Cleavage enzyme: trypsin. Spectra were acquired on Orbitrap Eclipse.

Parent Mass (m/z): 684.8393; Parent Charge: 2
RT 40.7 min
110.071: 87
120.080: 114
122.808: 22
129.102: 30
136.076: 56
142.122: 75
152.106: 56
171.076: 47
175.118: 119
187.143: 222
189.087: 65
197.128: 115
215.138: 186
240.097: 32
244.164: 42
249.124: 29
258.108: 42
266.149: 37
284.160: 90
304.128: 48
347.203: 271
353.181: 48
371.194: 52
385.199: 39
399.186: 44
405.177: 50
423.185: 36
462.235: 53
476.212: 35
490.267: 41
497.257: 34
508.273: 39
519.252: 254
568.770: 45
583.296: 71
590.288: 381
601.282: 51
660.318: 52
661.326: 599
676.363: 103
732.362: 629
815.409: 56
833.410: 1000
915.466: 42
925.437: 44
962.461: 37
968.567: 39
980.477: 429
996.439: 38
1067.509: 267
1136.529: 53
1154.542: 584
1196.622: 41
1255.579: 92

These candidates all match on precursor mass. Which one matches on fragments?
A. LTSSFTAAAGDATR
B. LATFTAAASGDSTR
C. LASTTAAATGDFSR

The answer is A, LTSSFTAAAGDATR. Compare the matched b and y ions: 13 for A, 3 for B and 2 for C.

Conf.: 0.99
Explained peaks:
175.118 y1
347.203 y3
462.235 y4
519.252 y5
590.288 y6
661.326 y7
732.362 y8
833.410 y9
980.477 y10
1067.509 y11
1154.542 y12
1255.579 y13
215.138 b2
962.461 y10-H2O
1136.529 y12-H2O
568.770 y12-H2O²⁺
197.128 b2-H2O
284.160 b3-H2O
371.194 b4-H2O
187.143 a2
171.076 int TS-H2O
189.087 int TS
249.124 int FT
423.185 int TSSF
120.080 F immonium